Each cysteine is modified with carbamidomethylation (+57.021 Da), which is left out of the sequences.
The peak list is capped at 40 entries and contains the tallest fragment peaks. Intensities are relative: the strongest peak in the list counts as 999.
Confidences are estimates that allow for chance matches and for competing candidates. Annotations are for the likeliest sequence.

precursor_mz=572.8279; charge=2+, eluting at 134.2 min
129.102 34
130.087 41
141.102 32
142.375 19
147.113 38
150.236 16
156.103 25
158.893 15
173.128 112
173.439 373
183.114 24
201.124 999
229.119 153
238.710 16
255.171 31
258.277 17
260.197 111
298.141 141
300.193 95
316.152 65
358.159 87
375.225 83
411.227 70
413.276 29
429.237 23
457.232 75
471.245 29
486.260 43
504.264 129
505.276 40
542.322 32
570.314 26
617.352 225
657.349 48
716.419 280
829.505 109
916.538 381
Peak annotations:
m/z 129.102: y1-H2O
m/z 130.087: y1-NH3
m/z 147.113: y1
m/z 201.124: a2
m/z 229.119: b2
m/z 260.197: y2
m/z 298.141: b3-H2O
m/z 300.193: internal SLV
m/z 316.152: b3
m/z 358.159: internal IED
m/z 375.225: y3
m/z 411.227: b4-H2O
m/z 413.276: internal ISLV
m/z 429.237: b4
m/z 457.232: internal VIED
m/z 471.245: internal IEDL
m/z 486.260: y4-H2O
m/z 504.264: y4
m/z 617.352: y5
m/z 716.419: y6
m/z 829.505: y7
m/z 916.538: y8
ID: DISLVIEDLK, probability 0.99
Modifications: none; Calculated mass: 1143.6387 Da; Precursor error: +2.2 ppm; Explained intensity: 80%; Backbone bonds with an ion: 8 of 9; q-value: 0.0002; Protein: HAUS augmin-like complex subunit 1 (Haus1, Q8BHX1); Residues: 50-59; Organism: Mus musculus; Residues the ladder does not order: D1-I2

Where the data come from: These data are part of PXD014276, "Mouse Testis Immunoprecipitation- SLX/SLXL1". Organism: Mus musculus. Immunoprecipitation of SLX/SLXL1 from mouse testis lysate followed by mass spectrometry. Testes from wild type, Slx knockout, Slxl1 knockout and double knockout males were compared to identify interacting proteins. Conditions of this sample: material: testis lysate; treatment: SLX/SLXL1 antibody immunoprecipitation. Peptides were generated by digestion with trypsin. Fragmentation was done with HCD.